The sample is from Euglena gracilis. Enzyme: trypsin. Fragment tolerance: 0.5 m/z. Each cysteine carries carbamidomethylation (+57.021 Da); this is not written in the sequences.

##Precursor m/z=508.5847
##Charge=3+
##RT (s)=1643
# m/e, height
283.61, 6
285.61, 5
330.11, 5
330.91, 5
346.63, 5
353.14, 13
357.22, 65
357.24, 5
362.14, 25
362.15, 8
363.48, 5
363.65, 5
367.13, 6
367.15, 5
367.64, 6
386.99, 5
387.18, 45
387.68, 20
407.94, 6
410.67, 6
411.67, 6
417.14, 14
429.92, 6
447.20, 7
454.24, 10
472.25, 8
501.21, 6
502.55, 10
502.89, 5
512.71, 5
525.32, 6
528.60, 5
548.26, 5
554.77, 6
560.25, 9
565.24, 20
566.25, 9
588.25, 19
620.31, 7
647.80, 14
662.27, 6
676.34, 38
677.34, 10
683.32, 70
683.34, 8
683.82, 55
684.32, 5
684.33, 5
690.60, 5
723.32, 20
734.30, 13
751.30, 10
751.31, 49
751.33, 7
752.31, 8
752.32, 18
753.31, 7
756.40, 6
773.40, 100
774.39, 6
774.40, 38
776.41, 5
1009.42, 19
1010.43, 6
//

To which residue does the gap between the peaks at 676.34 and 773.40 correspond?
That is a gap of 97.06, so it matches proline (P) (residue mass 97.05).

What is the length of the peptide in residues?
14 residues.

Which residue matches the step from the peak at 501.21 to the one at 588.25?
The step is 87.04; serine (S) has residue mass 87.03 and matches it.

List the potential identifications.
GTADRSYPGFDPLK [confident, 99%]

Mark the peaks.
357.22 (y3) | 472.25 (y4) | 676.34 (y6) | 773.40 (y7) | 387.18 (y7^2) | 647.80 (y11^2) | 683.32 (y12^2) | 501.21 (b5) | 588.25 (b6) | 751.31 (b7) | 454.24 (y4-H2O) | 756.40 (y7-NH3) | 560.25 (a6) | 734.30 (y13^2 or b7-NH3) | 502.55 (parent-H2O^3) | 677.34 (y6 13C) | 774.39 (y7 13C)